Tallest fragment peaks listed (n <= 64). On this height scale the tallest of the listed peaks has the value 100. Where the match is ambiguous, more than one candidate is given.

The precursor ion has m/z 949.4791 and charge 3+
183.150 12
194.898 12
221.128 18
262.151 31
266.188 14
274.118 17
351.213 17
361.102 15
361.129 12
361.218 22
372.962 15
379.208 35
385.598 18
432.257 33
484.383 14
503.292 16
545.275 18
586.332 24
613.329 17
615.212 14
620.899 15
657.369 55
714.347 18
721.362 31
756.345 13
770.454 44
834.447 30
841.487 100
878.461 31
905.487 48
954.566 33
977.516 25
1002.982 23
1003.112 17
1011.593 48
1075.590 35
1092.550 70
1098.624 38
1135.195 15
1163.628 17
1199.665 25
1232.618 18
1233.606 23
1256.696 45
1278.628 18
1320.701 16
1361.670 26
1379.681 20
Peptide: GAIHPGMTLVDWTFGTSGIALAM(+15.99)AAVSR, 99%
PTMs: oxidation on M23
Elemental formula: C126H200N34O37S2
Monoisotopic mass: 2845.4255 Da
Mass error: -3.5 ppm
Intensity explained: 72%
Bond coverage: 15 of 27
Protein's organism: Chlorobaculum tepidum
Neutral mass: 2845.415 Da
Peak labels: 262.151 y2, 361.218 y3, 432.257 y4, 503.292 y5, 721.362 y7, 834.447 y8, 905.487 y9, 1075.590 y11, 1320.701 y14, 379.208 b4, 878.461 b9, 977.516 b10, 1092.550 b11, 1278.628 b12, 1379.681 b13, 586.332 y6-CH4SO, 657.369 y7-CH4SO, 770.454 y8-CH4SO, 841.487 y9-CH4SO, 954.566 y10-CH4SO, 1011.593 y11-CH4SO, 1098.624 y12-CH4SO, 1199.665 y13-CH4SO, 1256.696 y14-CH4SO, 1361.670 b13-H2O, 351.213 a4

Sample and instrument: The sample was taken from Chlorobaculum tepidum TLS. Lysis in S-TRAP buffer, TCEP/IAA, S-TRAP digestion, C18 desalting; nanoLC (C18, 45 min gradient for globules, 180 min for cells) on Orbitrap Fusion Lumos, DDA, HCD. Sample conditions: material: whole cell lysate; time: 20 hours post incubation. enzyme=trypsin. The fragments were produced by HCD.